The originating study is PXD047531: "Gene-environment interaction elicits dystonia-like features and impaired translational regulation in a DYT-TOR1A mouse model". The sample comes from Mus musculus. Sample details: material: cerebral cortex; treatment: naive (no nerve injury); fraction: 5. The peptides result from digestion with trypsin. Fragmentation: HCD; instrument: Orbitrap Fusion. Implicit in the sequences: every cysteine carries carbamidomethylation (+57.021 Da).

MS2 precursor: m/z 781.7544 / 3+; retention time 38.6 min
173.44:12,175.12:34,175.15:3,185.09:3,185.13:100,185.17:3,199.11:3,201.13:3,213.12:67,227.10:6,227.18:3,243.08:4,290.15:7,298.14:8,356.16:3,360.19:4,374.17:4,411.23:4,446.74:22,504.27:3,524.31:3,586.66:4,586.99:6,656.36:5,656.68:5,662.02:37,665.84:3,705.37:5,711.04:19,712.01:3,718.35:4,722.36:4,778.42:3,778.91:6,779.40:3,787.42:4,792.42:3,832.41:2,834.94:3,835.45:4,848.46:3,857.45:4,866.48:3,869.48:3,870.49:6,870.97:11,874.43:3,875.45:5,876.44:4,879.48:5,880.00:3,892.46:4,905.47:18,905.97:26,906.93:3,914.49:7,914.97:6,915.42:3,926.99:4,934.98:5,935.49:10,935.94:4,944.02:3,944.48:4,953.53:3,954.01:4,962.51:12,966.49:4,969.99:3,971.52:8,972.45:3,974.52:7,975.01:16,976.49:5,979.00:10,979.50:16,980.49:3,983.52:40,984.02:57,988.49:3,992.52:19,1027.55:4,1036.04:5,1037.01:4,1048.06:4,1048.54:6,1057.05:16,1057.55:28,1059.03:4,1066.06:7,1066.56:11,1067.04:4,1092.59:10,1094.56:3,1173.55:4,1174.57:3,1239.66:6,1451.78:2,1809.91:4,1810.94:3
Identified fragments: y1 at 175.12 | internal PS at 185.09 | a2 at 185.13 | internal PE-28 at 199.11 | b2 at 213.12 | internal PE at 227.10 | internal II at 227.18 | y2 at 290.15 | internal PEA at 298.14 | b3 at 360.19 | internal FPE at 374.17 | y7^2 at 446.74 | internal PEAII at 524.31 | y17^3 at 662.02 | y11-17^2 at 665.84 | y18^3 at 711.04 | y12-17^2 at 722.36 | y13-18^2 at 778.42 | y13-17^2 at 778.91 | y13^2 at 787.42 | y14-17^2 at 835.45 | y15-18^2 at 870.49 | y15-17^2 at 870.97 | y7-17 at 875.45 | y15^2 at 879.48 | y7 at 892.46 | y16-18^2 at 934.98 | y16-17^2 at 935.49 | y16^2 at 944.02 | y17-18^2 at 983.52 | y17-17^2 at 984.02 | y17^2 at 992.52 | b18^2 at 1027.55 | y18-18^2 at 1057.05 | y18-17^2 at 1057.55 | y18^2 at 1066.06 | y18^2 isotope at 1066.56 | y10-18 at 1173.55 | y10-17 at 1174.57 | b13 at 1451.78
Proposed peptides:
1. [+26.0157]-SVFPEAIIIRPSDIFGREDR (long shot)
Precursor neutral mass: 2342.241 Da